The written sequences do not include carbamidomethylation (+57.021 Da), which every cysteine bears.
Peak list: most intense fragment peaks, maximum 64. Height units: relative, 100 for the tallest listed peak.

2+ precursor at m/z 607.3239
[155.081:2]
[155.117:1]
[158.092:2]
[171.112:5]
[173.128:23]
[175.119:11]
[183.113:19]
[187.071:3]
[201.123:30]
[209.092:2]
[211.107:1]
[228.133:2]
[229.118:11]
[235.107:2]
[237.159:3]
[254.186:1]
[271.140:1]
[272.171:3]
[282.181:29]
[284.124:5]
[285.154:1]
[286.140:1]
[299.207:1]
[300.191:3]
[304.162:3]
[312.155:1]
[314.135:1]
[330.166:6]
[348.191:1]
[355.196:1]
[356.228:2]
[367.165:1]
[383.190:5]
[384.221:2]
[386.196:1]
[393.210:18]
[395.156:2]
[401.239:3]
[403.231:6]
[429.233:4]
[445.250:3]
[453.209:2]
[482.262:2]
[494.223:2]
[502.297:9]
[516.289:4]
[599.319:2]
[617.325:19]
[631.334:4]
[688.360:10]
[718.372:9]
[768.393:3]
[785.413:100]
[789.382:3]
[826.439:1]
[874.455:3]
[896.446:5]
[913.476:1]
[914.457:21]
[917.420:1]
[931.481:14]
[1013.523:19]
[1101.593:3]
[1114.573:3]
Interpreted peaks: y1+ (175.119), y2+ (304.162), y3+ (403.231), y4+ (502.297), y5+ (631.334), y6+ (688.360), y7+ (785.413), y7++ (393.210), y8+ (914.457), y9+ (1013.523), y10+ (1114.573), b2+ (201.123), b3+ (300.191), b4+ (429.233), y1-NH3+ (158.092), y7-NH3+ (768.393), y8-H2O+ (896.446), b2-H2O+ (183.113), b3-H2O+ (282.181), a2+ (173.128), a4+ (401.239), internal-PG (155.081), internal-GE (187.071), internal-VE-H2O (211.107), internal-VE (229.118), internal-EPG (284.124), internal-GEV (286.140), internal-TVE-H2O (312.155), internal-TVE (330.166), internal-VEPG (383.190), internal-PGEVV (482.262)
Putative peptide: VTVEPGEVVER, very high
Chemical formula: C52H88N14O19
Calculated monoisotopic mass: 1212.6350 Da
Intensity explained: 78%
Bond coverage: 10 of 10
Organism: Ruegeria pomeroyi
Precursor neutral mass: 1212.633 Da

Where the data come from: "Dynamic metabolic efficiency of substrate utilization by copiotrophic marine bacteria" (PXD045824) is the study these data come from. Organisms in this study: Alteromonas macleodii and Ruegeria pomeroyi DSS-3. The sample: strain: DSS-3; material: cells; medium: acetate. The digest was prepared with trypsin. Measured on Orbitrap Fusion.